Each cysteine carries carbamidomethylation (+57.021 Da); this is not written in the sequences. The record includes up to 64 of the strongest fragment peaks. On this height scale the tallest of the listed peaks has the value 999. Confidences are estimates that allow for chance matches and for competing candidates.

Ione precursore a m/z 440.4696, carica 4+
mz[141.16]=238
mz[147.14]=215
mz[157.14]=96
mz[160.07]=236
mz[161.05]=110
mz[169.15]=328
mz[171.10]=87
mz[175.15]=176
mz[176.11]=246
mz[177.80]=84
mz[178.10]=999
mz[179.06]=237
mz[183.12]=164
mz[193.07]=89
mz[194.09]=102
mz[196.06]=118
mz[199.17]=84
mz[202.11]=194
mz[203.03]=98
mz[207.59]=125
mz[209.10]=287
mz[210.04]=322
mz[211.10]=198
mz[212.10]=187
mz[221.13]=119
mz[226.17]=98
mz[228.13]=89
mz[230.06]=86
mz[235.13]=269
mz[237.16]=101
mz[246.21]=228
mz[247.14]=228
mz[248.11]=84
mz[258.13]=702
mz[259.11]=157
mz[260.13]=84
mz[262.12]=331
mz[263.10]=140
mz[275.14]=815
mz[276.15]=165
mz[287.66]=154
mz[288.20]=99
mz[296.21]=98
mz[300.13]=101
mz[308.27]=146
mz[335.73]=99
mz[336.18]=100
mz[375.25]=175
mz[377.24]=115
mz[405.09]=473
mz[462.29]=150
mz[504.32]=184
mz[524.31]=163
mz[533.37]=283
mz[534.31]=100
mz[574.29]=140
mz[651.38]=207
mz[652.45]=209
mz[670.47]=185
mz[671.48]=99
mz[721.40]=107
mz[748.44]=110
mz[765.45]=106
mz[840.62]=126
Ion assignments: 147.14: y1; 262.12: y2; 375.25: y3; 462.29: y4; 533.37: y5; 670.47: y6; 275.14: b2; 574.29: b5; 287.66: b5++; 721.40: b6; 247.14: a2; 534.31: y5 13C; 671.48: y6 13C
Hits:
#1 HHPSDFTPAVHASLDK [0.99]
Mods: none
Mass error: +0.4 ppm
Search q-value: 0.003
Order taken from the database: P3-D5, T7-V10

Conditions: Protease for the digest: trypsin. Fragmentation mode: HCD. Expect fragment mass errors of up to 0.5 m/z.